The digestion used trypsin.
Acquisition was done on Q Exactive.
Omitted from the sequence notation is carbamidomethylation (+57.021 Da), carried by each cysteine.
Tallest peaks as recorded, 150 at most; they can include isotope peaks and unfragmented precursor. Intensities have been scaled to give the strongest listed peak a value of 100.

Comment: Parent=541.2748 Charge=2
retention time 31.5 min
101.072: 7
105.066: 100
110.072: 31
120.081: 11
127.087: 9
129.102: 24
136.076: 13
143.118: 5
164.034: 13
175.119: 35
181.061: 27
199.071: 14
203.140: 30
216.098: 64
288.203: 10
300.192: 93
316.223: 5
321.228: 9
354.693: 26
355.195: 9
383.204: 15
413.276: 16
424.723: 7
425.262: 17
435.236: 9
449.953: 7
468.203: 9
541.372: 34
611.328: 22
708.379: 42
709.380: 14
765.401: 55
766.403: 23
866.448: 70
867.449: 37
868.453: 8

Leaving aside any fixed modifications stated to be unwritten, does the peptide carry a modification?
No, there is none to report.

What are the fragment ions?
175.119 → y1 +R
288.203 → y2 +L
425.262 → y3 +H
611.328 → y5 +GE
708.379 → y6 +P
354.693 → y6^2
765.401 → y7 +G
383.204 → y7^2
866.448 → y8 +T
216.098 → b2 +SQ
424.723 → y8-18^2
199.071 → b2-17
101.072 → Q immonium
110.072 → H immonium
355.195 → y6^2+i
709.380 → y6+i
766.403 → y7+i
867.449 → y8+i
868.453 → y8+2i

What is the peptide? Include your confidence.
1. SQTGPGEHLR	high, 99%

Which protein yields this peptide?
Thrombospondin-4 (THBS4, F7E0P3), residues 841 to 850.